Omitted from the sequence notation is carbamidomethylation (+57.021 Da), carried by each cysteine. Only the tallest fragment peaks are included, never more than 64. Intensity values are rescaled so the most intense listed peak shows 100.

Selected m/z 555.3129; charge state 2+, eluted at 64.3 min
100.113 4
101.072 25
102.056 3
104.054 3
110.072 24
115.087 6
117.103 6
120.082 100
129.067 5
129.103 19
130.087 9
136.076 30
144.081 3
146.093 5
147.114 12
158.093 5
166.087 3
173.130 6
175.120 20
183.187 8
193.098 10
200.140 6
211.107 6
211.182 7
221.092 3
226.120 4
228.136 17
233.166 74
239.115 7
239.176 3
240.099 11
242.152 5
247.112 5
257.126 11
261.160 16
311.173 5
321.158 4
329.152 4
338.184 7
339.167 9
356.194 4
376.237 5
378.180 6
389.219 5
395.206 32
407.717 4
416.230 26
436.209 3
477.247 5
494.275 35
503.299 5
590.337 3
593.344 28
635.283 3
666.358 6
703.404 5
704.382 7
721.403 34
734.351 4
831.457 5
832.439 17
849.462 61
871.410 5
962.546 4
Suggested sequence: FIQQVVGYR, probability 99%
Modified residues: none | Formula: C52H80N14O13 | Monoisotopic mass: 1108.6029 Da | Error: +7.5 ppm | Intensity explained: 69% | Bond coverage: 8 of 8 | Source protein: Mitochondrial 54S ribosomal protein YmL27 (MRPL27, Q5AHY8) | Protein positions: 102-110 | Organism: Candida albicans | Neutral mass: 1108.611 Da | Residues the ladder does not order: none
Annotation: 175.120 [y1]; 338.184 [y2]; 395.206 [y3]; 494.275 [y4]; 593.344 [y5]; 721.403 [y6]; 849.462 [y7]; 962.546 [y8]; 261.160 [b2]; 389.219 [b3]; 158.093 [y1-NH3]; 321.158 [y2-NH3]; 378.180 [y3-NH3]; 477.247 [y4-NH3]; 704.382 [y6-NH3]; 832.439 [y7-NH3]; 233.166 [a2]; 193.098 [int GY-CO]; 200.140 [int QV-CO]; 221.092 [int GY]; 228.136 [int QV]; 242.152 [int IQ]; 257.126 [int QQ]; 356.194 [int QQV]; 101.072 [imm. Q]; 120.082 [imm. F]; 136.076 [imm. Y]

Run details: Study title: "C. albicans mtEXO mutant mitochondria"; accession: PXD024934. The specimen is from Candida albicans. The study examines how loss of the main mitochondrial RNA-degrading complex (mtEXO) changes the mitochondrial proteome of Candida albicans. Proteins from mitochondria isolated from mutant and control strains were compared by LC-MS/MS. Experimental condition: material: isolated mitochondria; extract: FASP trypsin digest. enzyme=trypsin. The fragmentation method was HCD, and the measurements were made on LTQ Orbitrap Elite.